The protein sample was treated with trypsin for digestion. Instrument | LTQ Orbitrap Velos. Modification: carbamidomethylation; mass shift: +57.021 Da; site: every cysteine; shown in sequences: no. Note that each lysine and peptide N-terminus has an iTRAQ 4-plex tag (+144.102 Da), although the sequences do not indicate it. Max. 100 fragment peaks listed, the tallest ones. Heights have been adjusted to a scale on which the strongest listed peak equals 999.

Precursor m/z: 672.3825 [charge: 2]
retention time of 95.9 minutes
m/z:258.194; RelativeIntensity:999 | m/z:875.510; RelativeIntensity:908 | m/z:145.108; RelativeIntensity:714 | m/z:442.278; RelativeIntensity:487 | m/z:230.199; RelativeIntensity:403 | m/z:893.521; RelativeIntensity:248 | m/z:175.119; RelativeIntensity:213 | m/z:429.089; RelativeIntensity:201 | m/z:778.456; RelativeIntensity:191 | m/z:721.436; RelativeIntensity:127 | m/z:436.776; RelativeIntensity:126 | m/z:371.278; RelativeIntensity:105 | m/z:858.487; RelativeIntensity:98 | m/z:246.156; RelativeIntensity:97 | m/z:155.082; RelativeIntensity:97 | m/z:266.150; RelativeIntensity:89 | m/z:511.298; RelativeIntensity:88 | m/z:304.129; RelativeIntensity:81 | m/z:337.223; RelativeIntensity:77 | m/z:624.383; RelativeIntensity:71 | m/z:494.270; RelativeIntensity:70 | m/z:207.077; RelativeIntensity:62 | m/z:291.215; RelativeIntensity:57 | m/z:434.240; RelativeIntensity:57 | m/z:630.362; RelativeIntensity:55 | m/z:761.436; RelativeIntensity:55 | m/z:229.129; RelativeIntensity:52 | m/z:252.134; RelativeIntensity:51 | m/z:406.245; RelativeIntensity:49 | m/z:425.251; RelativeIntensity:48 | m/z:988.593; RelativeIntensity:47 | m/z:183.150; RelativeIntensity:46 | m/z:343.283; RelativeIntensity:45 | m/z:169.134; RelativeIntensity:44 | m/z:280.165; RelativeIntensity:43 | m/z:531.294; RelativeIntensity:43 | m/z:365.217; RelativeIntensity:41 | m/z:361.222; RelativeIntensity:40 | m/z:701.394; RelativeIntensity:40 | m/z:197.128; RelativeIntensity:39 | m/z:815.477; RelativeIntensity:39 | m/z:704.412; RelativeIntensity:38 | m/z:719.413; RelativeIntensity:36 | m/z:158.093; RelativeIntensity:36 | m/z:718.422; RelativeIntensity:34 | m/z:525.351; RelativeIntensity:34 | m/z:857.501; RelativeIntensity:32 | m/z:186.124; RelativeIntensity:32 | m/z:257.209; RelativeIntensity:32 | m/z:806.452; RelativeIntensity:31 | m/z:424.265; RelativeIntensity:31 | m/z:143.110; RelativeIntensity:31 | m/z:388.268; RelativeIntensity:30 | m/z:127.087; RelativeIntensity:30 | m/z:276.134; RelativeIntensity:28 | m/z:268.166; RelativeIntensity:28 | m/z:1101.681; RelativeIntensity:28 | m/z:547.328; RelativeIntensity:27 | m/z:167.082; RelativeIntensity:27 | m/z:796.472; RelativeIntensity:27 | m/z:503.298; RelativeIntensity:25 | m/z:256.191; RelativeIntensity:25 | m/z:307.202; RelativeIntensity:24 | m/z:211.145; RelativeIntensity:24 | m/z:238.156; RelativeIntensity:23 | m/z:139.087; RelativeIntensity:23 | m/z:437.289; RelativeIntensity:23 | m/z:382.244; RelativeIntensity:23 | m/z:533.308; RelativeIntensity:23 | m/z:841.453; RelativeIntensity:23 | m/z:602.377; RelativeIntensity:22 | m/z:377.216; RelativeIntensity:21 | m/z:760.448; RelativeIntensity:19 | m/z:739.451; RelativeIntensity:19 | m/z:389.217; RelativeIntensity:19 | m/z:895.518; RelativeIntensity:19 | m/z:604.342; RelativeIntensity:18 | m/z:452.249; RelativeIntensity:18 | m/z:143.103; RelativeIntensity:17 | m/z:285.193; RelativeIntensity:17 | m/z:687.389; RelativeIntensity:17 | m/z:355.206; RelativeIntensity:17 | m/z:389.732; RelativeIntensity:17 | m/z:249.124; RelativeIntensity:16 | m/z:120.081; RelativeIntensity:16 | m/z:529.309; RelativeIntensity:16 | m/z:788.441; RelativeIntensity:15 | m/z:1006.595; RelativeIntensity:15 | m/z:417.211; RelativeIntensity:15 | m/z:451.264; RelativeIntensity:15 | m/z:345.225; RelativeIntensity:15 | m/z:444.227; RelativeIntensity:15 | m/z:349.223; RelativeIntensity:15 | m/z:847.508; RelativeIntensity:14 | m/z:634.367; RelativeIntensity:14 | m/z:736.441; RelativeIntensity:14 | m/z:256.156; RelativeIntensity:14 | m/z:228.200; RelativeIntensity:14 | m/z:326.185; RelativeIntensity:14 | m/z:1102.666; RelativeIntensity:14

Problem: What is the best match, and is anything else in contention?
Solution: LIPGPLS(ph)PVAR
Conf.: high, 99%

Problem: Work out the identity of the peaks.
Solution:
internal PG-CO	127.087
cleaved tag	145.108
internal PG	155.082
y1-NH3	158.093
internal PV-CO	169.134
y1	175.119
internal IP-CO	183.150
internal PV	197.128
internal IP	211.145
y2-NH3	229.129
a1	230.199
y2	246.156
internal PGP	252.134
y5-H3PO4++	256.156
b1	258.194
internal IPG	268.166
a2	343.283
y3	345.225
y7-H3PO4++	361.222
internal IPGP	365.217
b2	371.278
y8-H3PO4++	389.732
y4-H2O	424.265
y4-NH3	425.251
y4	442.278
y5-H3PO4	511.298
b4	525.351
y6-H3PO4	624.383
y7-H3PO4	721.436
y8-H3PO4	778.456
y9-H3PO4	875.510
y10-H3PO4	988.593

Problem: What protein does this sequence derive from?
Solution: Protein PRRC2A (PRRC2A, P48634), residues 1213 to 1223.